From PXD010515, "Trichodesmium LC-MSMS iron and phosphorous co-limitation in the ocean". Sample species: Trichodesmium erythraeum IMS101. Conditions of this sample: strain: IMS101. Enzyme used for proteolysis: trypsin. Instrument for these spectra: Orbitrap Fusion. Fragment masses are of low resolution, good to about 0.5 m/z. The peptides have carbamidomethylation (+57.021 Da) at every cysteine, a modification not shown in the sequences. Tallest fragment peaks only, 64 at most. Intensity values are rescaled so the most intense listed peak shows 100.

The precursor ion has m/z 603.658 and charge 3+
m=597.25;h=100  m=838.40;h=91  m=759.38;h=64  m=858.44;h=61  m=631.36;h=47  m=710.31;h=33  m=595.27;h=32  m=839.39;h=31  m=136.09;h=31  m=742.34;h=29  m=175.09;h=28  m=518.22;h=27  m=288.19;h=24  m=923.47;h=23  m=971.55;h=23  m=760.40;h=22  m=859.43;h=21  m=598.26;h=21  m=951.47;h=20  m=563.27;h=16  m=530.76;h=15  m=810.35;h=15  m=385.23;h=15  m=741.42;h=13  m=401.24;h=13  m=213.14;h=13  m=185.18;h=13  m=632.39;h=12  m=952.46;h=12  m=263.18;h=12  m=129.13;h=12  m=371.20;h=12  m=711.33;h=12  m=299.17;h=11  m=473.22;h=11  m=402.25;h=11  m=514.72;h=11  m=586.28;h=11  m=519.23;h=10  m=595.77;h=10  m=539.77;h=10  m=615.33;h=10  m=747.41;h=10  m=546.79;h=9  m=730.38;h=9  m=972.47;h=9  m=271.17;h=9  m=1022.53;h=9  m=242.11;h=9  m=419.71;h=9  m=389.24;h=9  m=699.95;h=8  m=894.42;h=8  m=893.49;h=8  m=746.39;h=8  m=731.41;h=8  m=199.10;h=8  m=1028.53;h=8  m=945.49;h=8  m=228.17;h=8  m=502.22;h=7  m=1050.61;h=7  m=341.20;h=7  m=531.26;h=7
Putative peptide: RNNPDIQIVQLEVDR (confident)
Modifications: none
Calculated mass: 1807.9541 Da
Intensity explained: 64%
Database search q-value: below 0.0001
Observed mass: 1807.952 Da
Stretches of unproven order: R1-N2, P4-D5, V13-D14
Fragment annotation:
y1 +R 175.09
y3 +VD 389.24
y4 +E 518.22
y5 +L 631.36
y6 +Q 759.38
y7 +V 858.44
y8 +I 971.55
b2 +RN 271.17
b2++ 136.09
b3 +N 385.23
b5 +PD 597.25
b5++ 299.17
b6 +I 710.31
b7 +Q 838.40
b7++ 419.71
b8 +I 951.47
b9 +V 1050.61
y3-H2O 371.20
y6-NH3 742.34
a1 129.13
y4 13C 519.23
b5 13C 598.26
y5 13C 632.39
b6 13C 711.33
b7 13C 839.39
y7 13C 859.43
b8 13C 952.46
y8 13C 972.47